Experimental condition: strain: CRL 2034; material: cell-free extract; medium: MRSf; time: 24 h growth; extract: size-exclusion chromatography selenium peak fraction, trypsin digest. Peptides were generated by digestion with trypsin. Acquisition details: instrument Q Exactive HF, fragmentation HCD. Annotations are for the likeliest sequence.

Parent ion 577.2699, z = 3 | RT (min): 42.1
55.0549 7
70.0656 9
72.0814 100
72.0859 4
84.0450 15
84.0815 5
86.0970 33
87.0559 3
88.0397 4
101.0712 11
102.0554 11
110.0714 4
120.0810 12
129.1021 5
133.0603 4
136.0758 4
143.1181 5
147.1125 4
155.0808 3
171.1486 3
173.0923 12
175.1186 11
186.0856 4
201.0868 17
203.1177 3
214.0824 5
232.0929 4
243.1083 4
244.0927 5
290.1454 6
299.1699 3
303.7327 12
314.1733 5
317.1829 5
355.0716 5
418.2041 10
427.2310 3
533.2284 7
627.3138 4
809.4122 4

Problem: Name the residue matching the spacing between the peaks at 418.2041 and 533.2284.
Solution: It works out to 115.0243, which fits aspartate (D) (residue mass 115.0269).

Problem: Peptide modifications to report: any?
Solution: The answer is no.

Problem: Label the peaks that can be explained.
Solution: y1 +R at 175.1186, y2 +D at 290.1454, y3 +Q at 418.2041, y4 +D at 533.2284, b2 +AE at 201.0868, b3 +L at 314.1733, b6 +ANQ at 627.3138, a2 at 173.0923, int AN at 186.0856, int NQ at 243.1083, int DQ at 244.0927, int LAN at 299.1699, int LANQ at 427.2310, immonium V at 72.0814, immonium E-H2O at 84.0450, immonium L/I at 86.0970, immonium N at 87.0559, immonium D at 88.0397, immonium Q at 101.0712, immonium E at 102.0554

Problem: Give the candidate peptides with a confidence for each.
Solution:
1. AELANQVVDQEDQDR | 0.99

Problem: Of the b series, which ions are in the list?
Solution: b2, b3 and b6.

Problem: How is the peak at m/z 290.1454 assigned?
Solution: Identity of m/z 290.1454: y2 - the last 2 residues (DR), charge 1+.

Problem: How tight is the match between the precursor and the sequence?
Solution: The theoretical value, m/z 577.2711, yields a relative error of -2.1 ppm.

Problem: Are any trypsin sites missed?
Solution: No, none.